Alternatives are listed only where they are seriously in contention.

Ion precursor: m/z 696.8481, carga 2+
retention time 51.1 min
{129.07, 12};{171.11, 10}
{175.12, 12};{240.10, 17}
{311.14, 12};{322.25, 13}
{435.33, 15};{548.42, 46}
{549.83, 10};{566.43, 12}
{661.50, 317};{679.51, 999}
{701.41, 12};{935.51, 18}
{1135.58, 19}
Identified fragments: 175.12: y1; 701.41: y5; 935.51: y7; 1135.58: y9; 240.10: b2-H2O; 311.14: b3-H2O
Match: EQAESFWQVLR
Confidence: 90%
Formula: C63H93N17O19 | Intensity explained: 6% | Backbone bonds with an ion: 4 of 10 | Neutral mass: 1391.682 Da | Residues whose order the peaks leave open: E1-Q2, A3-E4, S5-F6, W7-L10

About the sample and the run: Protein digestion was performed with trypsin. Measurements were performed with Q Exactive HF as the instrument.